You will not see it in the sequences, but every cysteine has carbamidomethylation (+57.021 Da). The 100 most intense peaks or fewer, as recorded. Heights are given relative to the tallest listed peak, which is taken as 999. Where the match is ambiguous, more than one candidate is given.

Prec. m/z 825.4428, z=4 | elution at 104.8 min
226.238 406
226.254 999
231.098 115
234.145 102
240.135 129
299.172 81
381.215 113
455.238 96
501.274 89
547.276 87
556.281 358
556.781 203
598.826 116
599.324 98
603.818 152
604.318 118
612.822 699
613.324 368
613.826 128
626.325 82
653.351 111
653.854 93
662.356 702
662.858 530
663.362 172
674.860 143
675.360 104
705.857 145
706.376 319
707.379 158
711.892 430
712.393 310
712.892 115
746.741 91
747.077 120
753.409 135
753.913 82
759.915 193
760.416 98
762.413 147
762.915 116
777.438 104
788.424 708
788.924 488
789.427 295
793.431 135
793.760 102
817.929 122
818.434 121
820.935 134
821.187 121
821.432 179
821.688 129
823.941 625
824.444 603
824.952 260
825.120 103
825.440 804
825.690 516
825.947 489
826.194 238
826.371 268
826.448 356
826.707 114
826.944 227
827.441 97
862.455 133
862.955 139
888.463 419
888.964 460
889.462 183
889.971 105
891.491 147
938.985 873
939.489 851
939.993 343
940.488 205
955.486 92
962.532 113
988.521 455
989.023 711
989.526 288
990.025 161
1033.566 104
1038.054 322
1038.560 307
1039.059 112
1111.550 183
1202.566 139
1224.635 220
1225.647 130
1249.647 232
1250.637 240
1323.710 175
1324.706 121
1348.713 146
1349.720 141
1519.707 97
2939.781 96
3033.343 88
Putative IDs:
  EKIW(kyn)DHVAGAIVVTEAGGIVTDAAGKPLDFSK (favoured)
Precursor neutral mass: 3297.742 Da
Fragment matches: y_19^2 = 938.985; y_19^2 13C = 939.489; prec^4 = 825.440; y_20^2 13C = 989.023; y_16^2 = 788.424; b_12^2 = 662.356; b_11^2 = 612.822; b_12^2 13C = 662.858; prec^4 13C = 825.690; prec^4 13C2 = 825.947; y_16^2 13C = 788.924; y_18^2 13C = 888.964; y_20^2 = 988.521; b_13^2 = 711.892; y_18^2 = 888.463; b_11^2 13C = 613.324; b_10^2 = 556.281; y_19^2 13C2 = 939.993; y_21^2 = 1038.054; y_6 = 706.376; b_13^2 13C = 712.393; y_21^2 13C = 1038.560; y_16^2 13C2 = 789.427; y_20^2 13C2 = 989.526; prec^4 13C3 = 826.194; y_12 = 1249.647; b_11 = 1224.635; y_19^2 13C3 = 940.488; b_10^2 13C = 556.781; y_15^2 = 759.915; y_18^2 13C2 = 889.462; b_10 = 1111.550; prec-NH3^4 13C = 821.432; b_12 = 1323.710; b_12^2 13C2 = 663.362; y_20^2 13C3 = 990.025; y_6 13C = 707.379; b_11-H2O^2 = 603.818; y_8 = 891.491; b_14^2 = 762.413; y_13 = 1348.713; y_13^2 = 674.860; y_13 13C = 1349.720; b_16^2 13C = 862.955; b_14-H2O^2 = 753.409; prec-H2O^4 = 820.935; b_16^2 = 862.455; b_11 13C = 1225.647; b_2-H2O = 240.135; prec-NH3^4 13C2 = 821.688; b_11^2 13C2 = 613.826; b_15-H2O^2 = 817.929; prec-NH3^4 = 821.187; b_12 13C = 1324.706; b_15-H2O^2 13C = 818.434; b_11-H2O^2 13C = 604.318; b_14^2 13C = 762.915; b_13^2 13C2 = 712.892; TE internal = 231.098; y_3 = 381.215; y_9 = 962.532; y_21^2 13C2 = 1039.059; b_12-H2O^2 = 653.351; y_18^2 13C3 = 889.971; y_13^2 13C = 675.360; y_10 = 1033.566; y_2 = 234.145; y_15^2 13C = 760.416; b_12-H2O^2 13C = 653.854; b_10-H2O^2 = 547.276; b_14-H2O^2 13C = 753.913; y_19^3 = 626.325; VAGA internal = 299.172

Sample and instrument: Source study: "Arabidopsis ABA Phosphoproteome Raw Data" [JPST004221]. Sample from Arabidopsis thaliana. Conditions of this sample: strain: Col-0; genotype: wild type; material: shoot; treatment: abscisic acid (ABA); dose: 50 µM; time: 90 min; extract: phosphopeptide enrichment (HAMMOC). The digest was prepared with trypsin. Recorded with HCD fragmentation (instrument: Q Exactive).